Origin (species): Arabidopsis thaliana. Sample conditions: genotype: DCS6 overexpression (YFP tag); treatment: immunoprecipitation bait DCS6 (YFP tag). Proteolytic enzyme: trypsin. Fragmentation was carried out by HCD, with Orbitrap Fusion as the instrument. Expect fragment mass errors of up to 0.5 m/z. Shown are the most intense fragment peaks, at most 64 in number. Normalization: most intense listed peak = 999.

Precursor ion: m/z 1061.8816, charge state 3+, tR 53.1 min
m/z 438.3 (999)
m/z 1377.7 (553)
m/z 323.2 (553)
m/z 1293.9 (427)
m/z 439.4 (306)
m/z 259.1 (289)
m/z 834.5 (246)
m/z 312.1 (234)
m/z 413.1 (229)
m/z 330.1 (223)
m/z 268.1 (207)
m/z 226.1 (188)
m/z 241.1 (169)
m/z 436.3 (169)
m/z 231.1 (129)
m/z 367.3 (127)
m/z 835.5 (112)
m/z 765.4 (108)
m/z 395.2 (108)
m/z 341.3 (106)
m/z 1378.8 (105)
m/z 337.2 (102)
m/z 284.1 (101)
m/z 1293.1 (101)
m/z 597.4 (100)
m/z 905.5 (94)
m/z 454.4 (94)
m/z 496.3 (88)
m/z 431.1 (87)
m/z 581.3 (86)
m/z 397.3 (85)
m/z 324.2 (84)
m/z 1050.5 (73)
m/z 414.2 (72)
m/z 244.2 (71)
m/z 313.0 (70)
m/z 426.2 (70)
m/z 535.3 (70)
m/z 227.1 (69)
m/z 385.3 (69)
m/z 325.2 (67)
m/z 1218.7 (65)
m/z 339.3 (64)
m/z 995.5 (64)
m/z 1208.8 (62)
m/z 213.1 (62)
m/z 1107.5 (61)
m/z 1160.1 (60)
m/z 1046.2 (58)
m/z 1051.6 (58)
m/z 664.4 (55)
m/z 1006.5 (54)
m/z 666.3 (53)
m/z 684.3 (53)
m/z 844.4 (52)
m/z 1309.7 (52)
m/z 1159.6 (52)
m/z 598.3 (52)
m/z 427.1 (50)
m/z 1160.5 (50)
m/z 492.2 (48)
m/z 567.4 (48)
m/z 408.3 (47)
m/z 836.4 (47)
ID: EEATPAPAVVETPVKEPETTTTAPVAEPPKP
Chance of being right: 0.99
Modifications: none
Formula: C141H227N33O50
Theoretical neutral mass: 3182.6235 Da
Share of listed intensity explained: 54%
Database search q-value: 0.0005
Taxon: Arabidopsis thaliana
Precursor neutral mass: 3182.623 Da
Order taken from the database: P5-A6, P7-V9, V10-E18, P24-A26, K30-P31
What each peak is: y2 at 244.2; y3 at 341.3; y4 at 438.3; y5 at 567.4; y8 at 834.5; y9 at 905.5; y10 at 1006.5; y11 at 1107.5; y12 at 1208.8; y13 at 1309.7; y22++ at 1159.6; y25++ at 1293.1; b2 at 259.1; b3 at 330.1; b4 at 431.1; y2-H2O at 226.1; y3-H2O at 323.2; b2-H2O at 241.1; b3-H2O at 312.1; b4-H2O at 413.1; b6-H2O at 581.3; a2 at 231.1; b4-H2O 13C at 414.2; y4 13C at 439.4; y8 13C at 835.5